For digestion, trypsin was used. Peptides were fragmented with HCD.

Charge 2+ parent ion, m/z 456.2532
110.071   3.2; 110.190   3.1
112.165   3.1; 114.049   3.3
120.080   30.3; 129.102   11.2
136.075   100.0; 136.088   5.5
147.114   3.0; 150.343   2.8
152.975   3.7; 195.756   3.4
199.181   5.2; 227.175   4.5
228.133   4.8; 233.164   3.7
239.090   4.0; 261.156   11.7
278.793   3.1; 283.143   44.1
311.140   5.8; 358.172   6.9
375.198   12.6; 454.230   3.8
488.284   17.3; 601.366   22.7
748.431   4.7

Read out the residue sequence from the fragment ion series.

The neutral mass is 910.492 Da for the 2+ precursor at m/z 456.2532.

In the y series, reading runs from the C-terminus and begins at water plus a proton (19.018):
y1 147.114: +128.096 = K
y2 261.156: +114.042 = N
y3 375.198: +114.042 = N
y4 488.284: +113.086 = L/I
y5 601.366: +113.082 = L/I
y6 748.431: +147.065 = F
From the final y ion to the full peptide (MH+): 163.07 = Y

This spectrum was matched to YFILNNK, which has a computed mass of 910.491 Da. The ladders do not distinguish L from I.

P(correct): 0.99
Assignments: 120.08 (Imm-F), 129.10 (y1-H2O), 136.08 (Imm-Y), 147.11 (y1), 199.18 (internal IL-CO), 227.18 (internal IL), 228.13 (internal LN), 261.16 (y2), 283.14 (a2), 311.14 (b2), 358.17 (y3-NH3), 375.20 (y3), 488.28 (y4), 601.37 (y5), 748.43 (y6)